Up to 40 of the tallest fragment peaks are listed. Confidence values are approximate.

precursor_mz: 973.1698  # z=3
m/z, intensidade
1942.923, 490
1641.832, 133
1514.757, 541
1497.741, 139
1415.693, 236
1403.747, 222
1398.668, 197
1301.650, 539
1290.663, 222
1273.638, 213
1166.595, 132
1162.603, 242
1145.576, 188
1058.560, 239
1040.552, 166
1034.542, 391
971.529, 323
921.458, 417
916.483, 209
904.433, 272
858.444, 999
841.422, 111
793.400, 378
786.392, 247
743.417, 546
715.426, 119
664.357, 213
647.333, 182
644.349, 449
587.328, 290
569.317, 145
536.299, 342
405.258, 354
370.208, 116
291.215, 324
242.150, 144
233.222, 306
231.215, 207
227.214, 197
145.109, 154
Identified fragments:
145.109: intact tag
242.150: int(LQ)
291.215: y1
370.208: int(LQQ)
405.258: y2
536.299: y3
569.317: b4-H2O
587.328: b4
644.349: b5
647.333: y4-NH3
664.357: y4
715.426: a6
743.417: b6
793.400: y5
841.422: b7-NH3
858.444: b7
904.433: y6-NH3
921.458: y6
971.529: b8
1034.542: y7
1040.552: b9-H2O
1058.560: b9
1145.576: y8-NH3
1162.603: y8
1273.638: y21^2
1290.663: y9
1301.650: b11
1398.668: b12-NH3
1403.747: y10
1415.693: b12
1497.741: b13-NH3
1514.757: b13
Assignment: (itraq4)-LNSQGVDLSNENVLQQLQEQMNK(itraq4) - firm
Formula: C116[13C]6H205N35[15N]2O43S
Calculated mass: 2916.4855 Da
Source protein: Bifunctional protein PutA (putA, A0AB74EAK9)
Location: 521-543
Measured neutral mass: 2916.488 Da

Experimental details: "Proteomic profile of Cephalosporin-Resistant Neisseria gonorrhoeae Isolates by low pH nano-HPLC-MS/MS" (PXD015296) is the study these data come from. The sample under study is from Neisseria gonorrhoeae. Sample conditions: material: cells; medium: GC agar; time: 20 h growth; extract: whole-cell lysate, tryptic peptides; itraq channels: reference strain ATCC 49226 (114) and three cephalosporin-resistant clinical isolates (115, 116, 117). Peptides were generated by digestion with trypsin. The mass spectrometer was Q Exactive.